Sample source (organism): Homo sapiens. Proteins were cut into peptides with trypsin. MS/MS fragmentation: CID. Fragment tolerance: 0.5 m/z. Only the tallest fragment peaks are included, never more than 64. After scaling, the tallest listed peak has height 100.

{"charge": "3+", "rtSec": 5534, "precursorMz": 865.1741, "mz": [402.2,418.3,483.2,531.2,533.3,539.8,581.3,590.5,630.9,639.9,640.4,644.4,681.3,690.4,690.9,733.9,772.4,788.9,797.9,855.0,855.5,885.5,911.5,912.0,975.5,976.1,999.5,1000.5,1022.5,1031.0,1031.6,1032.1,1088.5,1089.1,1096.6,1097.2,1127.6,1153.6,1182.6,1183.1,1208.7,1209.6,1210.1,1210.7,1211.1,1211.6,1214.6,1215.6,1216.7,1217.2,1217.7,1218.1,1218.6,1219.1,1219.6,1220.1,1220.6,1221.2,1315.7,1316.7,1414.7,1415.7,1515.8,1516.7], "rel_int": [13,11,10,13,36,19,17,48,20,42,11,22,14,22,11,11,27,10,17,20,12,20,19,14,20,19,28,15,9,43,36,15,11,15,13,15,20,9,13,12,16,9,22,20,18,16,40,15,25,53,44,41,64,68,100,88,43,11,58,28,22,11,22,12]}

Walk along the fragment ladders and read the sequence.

The precursor has m/z 865.1741 and charge 3+, which gives a neutral mass of 2592.500 Da.

y ions in order from the C-terminus, measured from water plus a proton (19.018):
y 402.2: +383.2 = a gap, left open
y 531.2: +129.0 = E
y 644.4: +113.2 = L/I
y 772.4: +128.0 = Q
y 885.5: +113.1 = L/I
y 999.5: +114.0 = N
y 1127.6: +128.1 = Q
y 1214.6: +87.0 = S
y 1315.7: +101.1 = T
y 1414.7: +99.0 = V
y 1515.8: +101.1 = T
MH+ minus the last y ion: 1077.7 = a gap, left open

b series | from N-terminus | start H+ (1.007):
b1 418.3: +417.3 = L/I with the terminal +304.21
b2 533.3: +115.0 = D

From b 533.3, y 1515.8 and the neutral mass: 545.4 = tentatively K(+304.21) + L/I, order unknown

Partial sequence: [+304.2071]-LD<gap 545.4>TVTSQNLQLE<gap 383.2>. L = Leu or Ile.

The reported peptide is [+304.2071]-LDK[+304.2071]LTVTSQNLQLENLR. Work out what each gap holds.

- K[+304.2071]L: calculated 545.386, observed 545.4
- NLR: calculated 383.228, observed 383.2
The whole peptide comes to 2592.510 Da, against 2592.500 measured.

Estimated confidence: very high, 99%
Fragment assignments:
402.2: y3+
418.3: b1+
483.2: b3++
531.2: y4+
533.3: b2+
539.8: b4++
590.5: b5++
639.9: b6++
644.4: y5+
690.4: b7++
733.9: b8++
772.4: y6+
788.9: b9-H2O++
797.9: b9++
855.0: b10++
885.5: y7+
911.5: b11++
975.5: b12++
999.5: y8+
1000.5: y8+ iso1
1031.0: y15++
1088.5: y16++
1096.6: b14++
1127.6: y9+
1153.6: b15++
1210.1: b16++
1214.6: y10+
1215.6: y10+ iso1
1315.7: y11+
1316.7: y11+ iso1
1414.7: y12+
1415.7: y12+ iso1
1515.8: y13+
1516.7: y13+ iso1